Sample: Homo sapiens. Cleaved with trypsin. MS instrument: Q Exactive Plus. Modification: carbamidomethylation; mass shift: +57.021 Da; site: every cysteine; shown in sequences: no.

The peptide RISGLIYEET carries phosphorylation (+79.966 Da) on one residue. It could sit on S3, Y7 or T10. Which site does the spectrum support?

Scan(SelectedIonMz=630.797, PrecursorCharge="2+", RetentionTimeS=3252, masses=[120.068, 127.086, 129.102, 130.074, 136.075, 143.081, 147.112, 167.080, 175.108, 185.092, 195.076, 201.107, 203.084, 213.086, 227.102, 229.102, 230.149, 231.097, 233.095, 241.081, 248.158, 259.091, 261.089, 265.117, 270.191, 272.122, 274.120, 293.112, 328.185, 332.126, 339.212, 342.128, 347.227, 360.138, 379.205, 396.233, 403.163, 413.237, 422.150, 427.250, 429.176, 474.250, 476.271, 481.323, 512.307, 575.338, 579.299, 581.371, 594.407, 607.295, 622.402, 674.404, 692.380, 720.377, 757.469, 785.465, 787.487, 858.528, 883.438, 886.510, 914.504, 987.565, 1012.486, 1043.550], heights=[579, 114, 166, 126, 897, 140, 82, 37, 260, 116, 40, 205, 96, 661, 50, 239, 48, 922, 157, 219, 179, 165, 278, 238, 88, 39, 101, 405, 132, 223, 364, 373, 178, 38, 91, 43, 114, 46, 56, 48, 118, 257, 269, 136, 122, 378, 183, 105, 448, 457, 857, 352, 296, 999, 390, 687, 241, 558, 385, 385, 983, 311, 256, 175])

S3 accounts for b5 at 607.295 and b6 at 720.377, which Y7 cannot do. S3 accounts for y1 at 120.068, b5 at 607.295 and b6 at 720.377, which T10 cannot do. RIS(ph)GLIYEET, with S3 as the site.

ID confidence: 99%
Fragment annotation:
b6	720.377
b8-98	914.504
y2-18	231.097
imm. Y	136.075
b6-98	622.402
b7-98	785.465
y1	120.068
b5	607.295
int. YE	293.112
b7	883.438
b3-98	339.212
a6	692.380
b8	1012.486
int. YE-28	265.117
int. EE-18	241.081
a5	579.299
b9-98	1043.550
int. EE	259.091
b2	270.191
b4-98	396.233
y3-18	360.138